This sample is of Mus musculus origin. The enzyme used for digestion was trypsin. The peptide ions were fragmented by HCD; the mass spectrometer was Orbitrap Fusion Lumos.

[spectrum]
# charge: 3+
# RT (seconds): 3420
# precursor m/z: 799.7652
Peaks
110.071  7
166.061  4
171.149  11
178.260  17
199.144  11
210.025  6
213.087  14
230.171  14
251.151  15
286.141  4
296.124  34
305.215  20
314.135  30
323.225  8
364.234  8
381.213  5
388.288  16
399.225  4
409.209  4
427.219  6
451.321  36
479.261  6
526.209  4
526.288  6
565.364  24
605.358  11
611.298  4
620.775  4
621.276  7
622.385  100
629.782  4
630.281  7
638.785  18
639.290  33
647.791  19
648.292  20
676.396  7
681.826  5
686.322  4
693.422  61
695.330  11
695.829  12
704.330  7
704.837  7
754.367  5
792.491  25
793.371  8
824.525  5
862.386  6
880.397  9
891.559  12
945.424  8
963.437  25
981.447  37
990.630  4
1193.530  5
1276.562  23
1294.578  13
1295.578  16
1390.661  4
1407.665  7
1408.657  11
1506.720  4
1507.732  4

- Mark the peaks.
  451.321 (y1 +K[+304.2071]), 565.364 (y2 +N), 622.385 (y3 +G), 693.422 (y4 +A), 792.491 (y5 +V), 891.559 (y6 +V), 990.630 (y7 +V), 251.151 (b2 +IH), 364.234 (b3 +L), 479.261 (b4 +D), 639.290 (b5 +C[+57.0215]), 793.371 (b7 +PG), 880.397 (b8 +S), 981.447 (b9 +T), 1193.530 (b11 +PD), 1294.578 (b12 +T), 647.791 (b12++), 1407.665 (b13 +I), 704.330 (b13++), 1506.720 (b14 +V), 605.358 (y3-NH3), 676.396 (y4-NH3), 621.276 (b5-H2O), 862.386 (b8-H2O), 963.437 (b9-H2O), 1276.562 (b12-H2O), 638.785 (b12-H2O++), 695.330 (b13-H2O++), 611.298 (a5), 171.149 (int. VV-CO), 199.144 (int. VV), 213.087 (int. PD), 286.141 (int. STP), 296.124 (int. TPD-H2O), 314.135 (int. TPD), 427.219 (int. PDTI), 526.209 (int. HLDC[+57.0215]), 526.288 (int. PDTIV), 110.071 (imm. H), 305.215 (whole tag), 648.292 (b12++ M+1), 695.829 (b13-H2O++ M+1), 704.837 (b13++ M+1), 1295.578 (b12 M+1), 1408.657 (b13 M+1), 1507.732 (b14 M+1)

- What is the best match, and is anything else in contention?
  * IHLDC[+57.0215]PGSTPDTIVVVAGNK[+304.2071] (confidence 0.99)